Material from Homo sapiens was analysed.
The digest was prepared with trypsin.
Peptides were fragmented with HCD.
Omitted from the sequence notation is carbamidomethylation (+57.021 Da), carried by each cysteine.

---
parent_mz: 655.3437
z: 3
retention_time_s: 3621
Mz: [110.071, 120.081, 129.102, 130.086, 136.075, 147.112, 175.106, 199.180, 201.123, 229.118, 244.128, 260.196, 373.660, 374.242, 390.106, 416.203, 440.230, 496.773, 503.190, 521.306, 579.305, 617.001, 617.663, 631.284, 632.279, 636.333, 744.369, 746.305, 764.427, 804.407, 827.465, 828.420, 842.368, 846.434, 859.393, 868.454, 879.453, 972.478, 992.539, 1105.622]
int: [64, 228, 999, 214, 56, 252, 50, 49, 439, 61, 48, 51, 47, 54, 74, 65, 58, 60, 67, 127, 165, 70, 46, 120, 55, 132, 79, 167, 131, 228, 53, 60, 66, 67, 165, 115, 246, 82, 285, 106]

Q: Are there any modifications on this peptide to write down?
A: None to report.

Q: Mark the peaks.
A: 120.081 [F immonium] | 129.102 [y1-18] | 130.086 [y1-17] | 147.112 [y1] | 201.123 [a2] | 229.118 [b2] | 244.128 [internal DK] | 260.196 [y2] | 373.660 [b6^2] | 374.242 [y3] | 390.106 [internal CDN] | 440.230 [y7^2] | 496.773 [y8^2] | 503.190 [internal CDNL] | 521.306 [y4] | 579.305 [y14^3] | 617.001 [y15^3] | 636.333 [y5] | 746.305 [b6] | 764.427 [y6] | 804.407 [y13^2] | 842.368 [b7-17] | 859.393 [b7] | 868.454 [y14^2] | 879.453 [y7] | 972.478 [b8] | 992.539 [y8] | 1105.622 [y9]

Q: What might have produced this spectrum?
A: DLKCDNLLLDKDFNIK
ID confidence: 0.99
Next best: n/a